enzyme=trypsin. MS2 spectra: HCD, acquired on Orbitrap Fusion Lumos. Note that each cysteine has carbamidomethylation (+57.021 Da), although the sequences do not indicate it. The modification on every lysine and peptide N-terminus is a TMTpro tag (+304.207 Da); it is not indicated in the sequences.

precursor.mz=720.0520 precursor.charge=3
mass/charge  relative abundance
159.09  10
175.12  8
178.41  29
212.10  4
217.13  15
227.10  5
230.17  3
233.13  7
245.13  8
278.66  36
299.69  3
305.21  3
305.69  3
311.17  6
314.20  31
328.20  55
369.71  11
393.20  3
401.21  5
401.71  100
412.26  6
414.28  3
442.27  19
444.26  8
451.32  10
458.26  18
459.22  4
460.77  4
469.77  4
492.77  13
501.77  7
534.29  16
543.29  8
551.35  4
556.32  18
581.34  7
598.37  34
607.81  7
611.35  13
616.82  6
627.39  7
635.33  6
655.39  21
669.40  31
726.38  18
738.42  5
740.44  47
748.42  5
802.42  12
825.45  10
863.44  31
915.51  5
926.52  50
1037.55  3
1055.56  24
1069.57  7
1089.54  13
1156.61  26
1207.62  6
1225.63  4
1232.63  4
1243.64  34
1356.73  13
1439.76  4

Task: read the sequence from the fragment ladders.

Neutral mass 2157.134 Da (precursor m/z 720.0520, 3+).

The y-ion series, read from the C-terminus, with a start of 19.018 (water plus a proton):
y1 175.12: +156.10 = R
y? 598.37: +423.25 = residues left unassigned
y? 669.40: +71.03 = A
y? 740.44: +71.04 = A
y? 926.52: +186.08 = W
y? 1055.56: +129.04 = E
y? 1156.61: +101.05 = T
y? 1243.64: +87.03 = S
y? 1356.73: +113.09 = L/I
End of the y ladder to MH+: 801.41 = residues left unassigned

b ions read from the N-terminal end; the starting point is a proton (1.007):
b1 442.27: +441.26 = H with the terminal +304.21
b2 556.32: +114.05 = N
b3 655.39: +99.07 = V
b4 802.42: +147.03 = M(+15.99)
b5 915.51: +113.09 = L/I
b? 1232.63: +317.12 = a mass that would fit M + W

Sequence with mass gaps: HNVM(ox)LSTEWAA[423.25]R. L = Leu or Ile.

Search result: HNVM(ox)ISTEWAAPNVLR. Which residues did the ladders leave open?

The gap of 423.25 is PNVL, calculated 423.248.
Calculated mass 2157.133 Da; observed 2157.134 Da.

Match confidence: 0.99
Labelled peaks: 175.12 -> y1, 598.37 -> y5, 299.69 -> y5^2, 669.40 -> y6, 740.44 -> y7, 926.52 -> y8, 1055.56 -> y9, 1156.61 -> y10, 1243.64 -> y11, 1356.73 -> y12, 442.27 -> b1, 556.32 -> b2, 278.66 -> b2^2, 655.39 -> b3, 328.20 -> b3^2, 802.42 -> b4, 401.71 -> b4^2, 915.51 -> b5, 458.26 -> b5^2, 501.77 -> b6^2, 1232.63 -> b8, 616.82 -> b8^2, 581.34 -> y5-NH3, 1037.55 -> y9-H2O, 1225.63 -> y11-H2O, 1439.76 -> y13-CH4SO, 738.42 -> b4-CH4SO, 393.20 -> b4-NH3^2, 492.77 -> b6-H2O^2, 543.29 -> b7-H2O^2, 607.81 -> b8-H2O^2, 414.28 -> a1, 627.39 -> a3, 212.10 -> internal PN, 311.17 -> internal PNV, 159.09 -> W immonium, 305.21 -> intact tag